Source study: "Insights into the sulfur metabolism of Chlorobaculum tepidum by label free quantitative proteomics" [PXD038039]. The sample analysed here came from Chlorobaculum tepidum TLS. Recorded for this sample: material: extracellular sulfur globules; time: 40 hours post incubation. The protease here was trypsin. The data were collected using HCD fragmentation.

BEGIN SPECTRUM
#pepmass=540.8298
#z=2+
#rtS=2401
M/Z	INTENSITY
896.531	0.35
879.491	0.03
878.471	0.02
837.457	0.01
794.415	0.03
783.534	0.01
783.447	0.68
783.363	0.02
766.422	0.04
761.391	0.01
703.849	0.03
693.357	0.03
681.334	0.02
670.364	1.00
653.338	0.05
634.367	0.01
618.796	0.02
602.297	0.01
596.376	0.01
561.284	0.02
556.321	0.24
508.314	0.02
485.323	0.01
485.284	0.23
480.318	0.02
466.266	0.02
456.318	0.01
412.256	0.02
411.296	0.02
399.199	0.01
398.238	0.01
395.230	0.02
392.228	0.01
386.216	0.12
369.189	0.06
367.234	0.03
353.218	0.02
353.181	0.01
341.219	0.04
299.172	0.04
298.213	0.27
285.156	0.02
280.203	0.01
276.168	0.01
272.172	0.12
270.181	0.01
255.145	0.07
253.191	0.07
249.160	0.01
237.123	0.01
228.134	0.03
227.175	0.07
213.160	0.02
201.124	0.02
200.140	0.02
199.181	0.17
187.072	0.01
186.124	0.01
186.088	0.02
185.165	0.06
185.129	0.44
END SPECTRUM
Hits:
1) ALLLNAVNPR - 0.99
Modifications: none | Formula: C48H85N15O13 | Calculated monoisotopic mass: 1079.6451 Da | Precursor error: -0.1 ppm | Explained intensity: 87% | Bonds covered: 7 of 9 | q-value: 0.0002 | Protein match: Magnesium-chelatase, subunit D/I family (CT0420, Q8KFA7) | Position in protein: 20-29 | Protein's organism: Chlorobaculum tepidum | Order taken from the database: A1-L2, P9-R10
Identified fragments:
| m/z | ion |
|---|---|
| 185.13 | b2 |
| 186.09 | int. NA |
| 199.18 | int. LL-CO |
| 200.14 | int. LN-CO |
| 227.18 | int. LL |
| 228.13 | int. LN |
| 255.15 | y2-NH3 |
| 272.17 | y2 |
| 280.20 | b3-H2O |
| 285.16 | int. NAV |
| 298.21 | b3 |
| 299.17 | int. LNA |
| 341.22 | int. LLN |
| 369.19 | y3-NH3 |
| 386.22 | y3 |
| 392.23 | y7²⁺ |
| 398.24 | int. LNAV |
| 399.20 | int. NAVN |
| 411.30 | b4 |
| 412.26 | int. LLNA |
| 485.28 | y4 |
| 508.31 | b5-NH3 |
| 556.32 | y5 |
| 596.38 | b6 |
| 653.34 | y6-NH3 |
| 670.36 | y6 |
| 766.42 | y7-NH3 |
| 783.45 | y7 |
| 896.53 | y8 |